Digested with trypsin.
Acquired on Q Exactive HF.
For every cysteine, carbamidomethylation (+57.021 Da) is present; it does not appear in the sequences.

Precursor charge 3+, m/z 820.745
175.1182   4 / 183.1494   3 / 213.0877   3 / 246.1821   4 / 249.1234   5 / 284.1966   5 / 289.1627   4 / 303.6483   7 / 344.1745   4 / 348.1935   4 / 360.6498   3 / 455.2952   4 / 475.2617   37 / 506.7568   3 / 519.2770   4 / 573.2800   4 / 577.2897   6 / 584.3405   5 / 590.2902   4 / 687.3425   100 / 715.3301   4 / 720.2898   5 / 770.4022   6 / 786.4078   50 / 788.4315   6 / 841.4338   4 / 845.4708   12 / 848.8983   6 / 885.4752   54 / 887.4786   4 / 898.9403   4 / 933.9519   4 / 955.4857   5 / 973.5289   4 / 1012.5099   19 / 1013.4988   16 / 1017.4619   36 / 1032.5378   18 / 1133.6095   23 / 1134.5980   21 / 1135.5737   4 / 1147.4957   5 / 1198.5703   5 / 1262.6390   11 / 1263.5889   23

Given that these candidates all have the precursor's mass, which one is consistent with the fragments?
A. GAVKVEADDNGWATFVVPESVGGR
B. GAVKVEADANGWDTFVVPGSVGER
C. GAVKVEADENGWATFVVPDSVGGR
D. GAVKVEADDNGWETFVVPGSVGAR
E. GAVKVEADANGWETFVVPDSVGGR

Option: E; peptide: GAVKVEADANGWETFVVPDSVGGR.

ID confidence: 99%
Peaks accounted for: y7 at 687.34; y9 at 885.48; y8 at 786.41; y5 at 475.26; y11 at 1133.61; b11 at 1012.51; y10 at 1032.54; y12 at 1262.64; b8 at 770.40; b10 at 955.49; internal TF at 249.12; b12 at 1198.57; b6 at 584.34; y7++ at 344.17; y3 at 289.16; b9 at 841.43; b5 at 455.30; y6 at 590.29; y1 at 175.12; internal TFV at 348.19; internal PD at 213.09; b11++ at 506.76